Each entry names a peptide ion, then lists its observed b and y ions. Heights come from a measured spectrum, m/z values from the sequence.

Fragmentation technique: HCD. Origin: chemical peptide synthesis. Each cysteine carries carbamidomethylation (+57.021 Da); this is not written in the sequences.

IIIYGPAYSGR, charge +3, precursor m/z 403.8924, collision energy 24
• {175.119, 112} = y1
• {227.175, 444} = b2
• {319.172, 218} = y3
• {325.666, 444} = y6++
• {340.259, 83} = b3
• {354.177, 264} = y7++
• {435.709, 106} = y8++
• {482.236, 1000} = y4
• {492.251, 64} = y9++
• {548.793, 86} = y10++
• {553.273, 568} = y5
• {560.344, 470} = b5
• {650.326, 122} = y6
• {707.347, 500} = y7
• {870.410, 185} = y8

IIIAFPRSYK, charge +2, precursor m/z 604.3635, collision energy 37
• {147.113, 57} = y1
• {227.175, 634} = b2
• {310.176, 13} = y2
• {340.259, 90} = b3
• {397.208, 39} = y3
• {399.219, 50} = y6++
• {411.297, 31} = b4
• {434.737, 31} = y7++
• {491.279, 64} = y8++
• {531.311, 28} = b9++
• {553.309, 9} = y4
• {650.362, 435} = y5
• {797.430, 360} = y6
• {868.468, 857} = y7
• {981.552, 1000} = y8
• {1094.636, 126} = y9

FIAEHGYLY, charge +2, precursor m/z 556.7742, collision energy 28
• {182.081, 782} = y1
• {261.160, 222} = b2
• {295.165, 256} = y2
• {328.164, 12} = b6++
• {332.197, 28} = b3
• {409.695, 60} = b7++
• {466.237, 13} = b8++
• {483.240, 13} = y8++
• {598.298, 69} = b5
• {652.309, 141} = y5
• {655.320, 141} = b6
• {781.352, 52} = y6
• {818.383, 864} = b7
• {852.389, 1000} = y7
• {931.467, 630} = b8
• {965.473, 127} = y8

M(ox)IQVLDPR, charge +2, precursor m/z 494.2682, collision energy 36
• {175.119, 119} = y1
• {261.127, 45} = b2
• {272.172, 1000} = y2
• {387.199, 4} = y3
• {389.185, 92} = b3
• {488.254, 14} = b4
• {500.283, 9} = y4
• {599.351, 20} = y5
• {727.410, 47} = y6
• {840.494, 6} = y7

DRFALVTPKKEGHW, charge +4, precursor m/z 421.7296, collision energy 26
• {205.097, 66} = y1
• {245.624, 22} = b4++
• {272.135, 87} = b2
• {294.492, 19} = y7+++
• {302.166, 14} = b5++
• {328.175, 49} = y8+++
• {328.661, 6} = y5++
• {342.156, 20} = y2
• {351.700, 6} = b6++
• {361.198, 32} = y9+++
• {392.709, 76} = y6++
• {398.893, 22} = y10+++
• {399.178, 28} = y3
• {402.224, 26} = b7++
• {419.204, 271} = b3
• {422.572, 3} = y11+++
• {441.235, 999} = y7++
• {448.254, 25} = b12+++
• {490.241, 1000} = b4
• {491.759, 969} = y8++
• {493.940, 45} = b13+++
• {528.220, 40} = y4
• {541.293, 416} = y9++
• {597.835, 159} = y10++
• {603.325, 657} = b5
• {633.354, 13} = y11++
• {656.315, 84} = y5
• {702.393, 122} = b6
• {784.410, 44} = y6
• {803.441, 6} = b7
• {881.463, 106} = y7
• {982.510, 8} = y8

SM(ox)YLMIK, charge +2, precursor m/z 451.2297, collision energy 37
• {147.113, 1000} = y1
• {235.075, 575} = b2
• {260.197, 661} = y2
• {391.237, 469} = y3
• {398.138, 325} = b3
• {504.321, 255} = y4
• {511.222, 56} = b4
• {667.385, 298} = y5
• {814.420, 18} = y6

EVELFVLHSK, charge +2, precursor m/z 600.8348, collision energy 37
• {147.113, 56} = y1
• {229.118, 460} = b2
• {234.145, 317} = y2
• {292.182, 5} = y5++
• {358.161, 250} = b3
• {365.716, 43} = y6++
• {371.204, 1000} = y3
• {422.258, 18} = y7++
• {471.245, 93} = b4
• {484.288, 615} = y4
• {583.356, 515} = y5
• {618.313, 18} = b5
• {717.382, 5} = b6
• {730.425, 716} = y6
• {843.509, 282} = y7
• {972.551, 285} = y8

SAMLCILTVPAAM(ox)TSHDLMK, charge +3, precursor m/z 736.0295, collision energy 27
• {147.113, 60} = y1
• {159.076, 113} = b2
• {290.117, 596} = b3
• {403.201, 188} = b4
• {563.232, 155} = b5
• {609.286, 868} = y11++
• {658.820, 285} = y12++
• {676.316, 97} = b6
• {709.344, 401} = y13++
• {730.355, 134} = y6
• {765.886, 751} = y14++
• {822.428, 382} = y15++
• {902.444, 665} = y16++
• {958.986, 190} = y17++
• {1024.506, 37} = y18++
• {1120.513, 39} = y10
• {1217.565, 1000} = y11
• {1228.643, 204} = b12
• {1316.634, 48} = y12
• {1417.681, 42} = y13

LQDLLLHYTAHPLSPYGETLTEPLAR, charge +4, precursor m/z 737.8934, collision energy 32
• {175.119, 100} = y1
• {228.650, 109} = y4++
• {242.150, 112} = b2
• {246.156, 53} = y2
• {343.695, 13} = y6++
• {357.177, 111} = b3
• {359.240, 41} = y3
• {400.237, 12} = y7++
• {450.761, 6} = y8++
• {456.293, 938} = y4
• {470.261, 75} = b4
• {534.959, 20} = b14+++
• {583.345, 52} = b5
• {585.336, 314} = y5
• {621.665, 5} = b16+++
• {640.672, 14} = b17+++
• {653.351, 68} = b11++
• {673.851, 9} = y12++
• {683.686, 7} = b18+++
• {686.383, 1000} = y6
• {696.429, 17} = b6
• {701.878, 16} = b12++
• {706.029, 6} = y19+++
• {717.367, 26} = y13++
• {717.369, 26} = b19+++
• {758.420, 51} = b13++
• {788.746, 10} = b21+++
• {789.409, 13} = y21+++
• {799.467, 189} = y7
• {801.936, 144} = b14++
• {833.488, 54} = b7
• {850.462, 16} = b15++
• {890.965, 9} = y16++
• {900.515, 96} = y8
• {931.994, 114} = b16++
• {960.504, 122} = b17++
• {996.551, 35} = b8
• {1025.026, 200} = b18++
• {1029.557, 5} = y9
• {1058.539, 8} = y19++
• {1075.549, 100} = b19++
• {1086.579, 24} = y10
• {1097.599, 17} = b9
• {1132.092, 13} = b20++
• {1168.636, 44} = b10
• {1249.642, 6} = y11
• {1305.695, 115} = b11
• {1515.832, 25} = b13
• {1602.864, 19} = b14

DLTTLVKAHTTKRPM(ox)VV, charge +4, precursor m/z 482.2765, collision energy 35
• {118.086, 1000} = y1
• {217.155, 46} = y2
• {229.118, 626} = b2
• {362.203, 63} = y9+++
• {423.747, 86} = y7++
• {437.254, 91} = b12+++
• {474.271, 171} = y8++
• {499.297, 233} = y13+++
• {532.980, 196} = y14+++
• {542.800, 180} = y9++
• {566.663, 349} = y15+++
• {578.319, 218} = y10++
• {642.366, 412} = y11++
• {643.366, 113} = b6
• {655.377, 122} = b12++
• {691.900, 545} = y12++
• {748.443, 629} = y13++
• {798.966, 131} = y14++
• {846.487, 145} = y7
• {947.534, 129} = y8

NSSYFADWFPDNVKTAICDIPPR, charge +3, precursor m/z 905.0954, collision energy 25
• {202.082, 479} = b2
• {369.224, 256} = y3
• {482.309, 154} = y4
• {599.246, 105} = b5
• {757.366, 123} = y6
• {785.310, 107} = b7
• {798.414, 1000} = y14++
• {871.948, 560} = y15++
• {941.487, 78} = y8
• {964.988, 520} = y16++
• {971.389, 99} = b8
• {1022.501, 668} = y17++
• {1042.535, 117} = y9
• {1058.020, 987} = y18++
• {1131.554, 938} = y19++
• {1213.086, 488} = y20++
• {1256.602, 348} = y21++
• {1595.821, 73} = y14

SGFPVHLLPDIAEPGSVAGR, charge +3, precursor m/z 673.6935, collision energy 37
• {175.119, 129} = y1
• {232.140, 45} = y2
• {292.129, 37} = b3
• {303.178, 118} = y3
• {322.180, 229} = y7++
• {402.246, 62} = y4
• {489.278, 109} = y5
• {546.299, 292} = y6
• {625.309, 99} = b6
• {643.352, 1000} = y7
• {738.393, 195} = b7
• {772.395, 130} = y8
• {843.432, 91} = y9
• {851.477, 237} = b8
• {1063.557, 229} = b10
• {1176.641, 51} = b11
• {1247.678, 29} = b12